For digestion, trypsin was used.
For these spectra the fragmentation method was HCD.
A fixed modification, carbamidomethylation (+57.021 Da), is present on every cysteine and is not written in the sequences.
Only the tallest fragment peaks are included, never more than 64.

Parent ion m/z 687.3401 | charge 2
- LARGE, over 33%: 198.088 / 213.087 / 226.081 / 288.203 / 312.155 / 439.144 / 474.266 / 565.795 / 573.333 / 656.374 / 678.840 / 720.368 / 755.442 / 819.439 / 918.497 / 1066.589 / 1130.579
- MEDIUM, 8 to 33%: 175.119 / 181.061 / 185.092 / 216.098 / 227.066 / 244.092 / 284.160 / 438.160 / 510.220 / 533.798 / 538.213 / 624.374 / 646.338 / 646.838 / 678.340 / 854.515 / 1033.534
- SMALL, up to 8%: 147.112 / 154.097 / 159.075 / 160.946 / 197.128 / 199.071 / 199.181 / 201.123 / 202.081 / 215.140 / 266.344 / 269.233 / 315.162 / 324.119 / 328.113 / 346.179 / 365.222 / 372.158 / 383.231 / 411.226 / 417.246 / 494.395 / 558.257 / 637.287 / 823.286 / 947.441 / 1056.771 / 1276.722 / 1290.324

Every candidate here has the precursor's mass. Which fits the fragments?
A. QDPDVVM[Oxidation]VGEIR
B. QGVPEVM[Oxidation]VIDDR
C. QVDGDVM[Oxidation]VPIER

The answer is QDPDVVM[Oxidation]VGEIR, option A.

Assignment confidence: high, 99%
Fragment matches:
- y1, 175.119
- int(DP-28), 185.092
- int(DP), 213.087
- a2, 216.098
- b2-18, 226.081
- b2-17, 227.066
- b2, 244.092
- y2, 288.203
- int(PDV), 312.155
- b3-17, 324.119
- int(DPD), 328.113
- int(VVM[Oxidation]), 346.179
- int(PDVV), 411.226
- y3, 417.246
- b4-18, 438.160
- b4-17, 439.144
- y4, 474.266
- y10-64^2+, 533.798
- b5-17, 538.213
- int(PDVVM[Oxidation]), 558.257
- y10^2+, 565.795
- y5, 573.333
- b6-17, 637.287
- y6-64, 656.374
- prec-18^2+, 678.340
- prec-18^2+ M+1, 678.840
- y6, 720.368
- y7-64, 755.442
- y7, 819.439
- y8, 918.497
- y9, 1033.534
- y10-64, 1066.589
- y10, 1130.579